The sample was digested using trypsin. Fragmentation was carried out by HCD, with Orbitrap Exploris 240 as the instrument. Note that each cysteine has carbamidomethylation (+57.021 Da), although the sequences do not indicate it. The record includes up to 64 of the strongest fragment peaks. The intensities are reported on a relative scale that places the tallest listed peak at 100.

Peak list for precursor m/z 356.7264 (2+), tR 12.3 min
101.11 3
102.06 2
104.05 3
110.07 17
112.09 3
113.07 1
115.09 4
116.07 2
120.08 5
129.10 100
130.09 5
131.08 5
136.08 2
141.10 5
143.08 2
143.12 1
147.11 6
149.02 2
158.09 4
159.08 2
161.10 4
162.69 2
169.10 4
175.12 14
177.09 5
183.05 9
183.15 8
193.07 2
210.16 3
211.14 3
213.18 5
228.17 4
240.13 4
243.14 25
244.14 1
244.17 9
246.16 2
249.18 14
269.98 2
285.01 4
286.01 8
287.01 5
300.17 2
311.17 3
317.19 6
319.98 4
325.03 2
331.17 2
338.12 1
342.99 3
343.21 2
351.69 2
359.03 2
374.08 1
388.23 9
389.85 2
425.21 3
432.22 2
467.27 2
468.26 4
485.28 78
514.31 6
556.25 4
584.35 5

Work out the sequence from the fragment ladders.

Neutral precursor mass: 711.438 Da, from m/z 356.7264 at charge 2+.

y ladder, read from the C-terminal end, beginning with water plus a proton (19.018):
y1 175.12: +156.10 = R
y2 246.16: +71.04 = A
y3 317.19: +71.03 = A
y4 388.23: +71.04 = A
y5 485.28: +97.05 = P
y6 584.35: +99.07 = V
Between the last y ion and the whole peptide (MH+): 128.10 = K

The peptide KVPAAAR is the match, with a theoretical mass of 711.439 Da.

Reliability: very high, 99%
Fragment ions:
485.28  y5
243.14  y5 2+
175.12  y1
388.23  y4
317.19  y3
584.35  y6
228.17  b2
468.26  y5-NH3
240.13  int PAA
158.09  y1-NH3
211.14  b2-NH3
112.09  imm(R-NH3)
210.16  b2-H2O
101.11  a1
311.17  int PAAA
246.16  y2
300.17  y3-NH3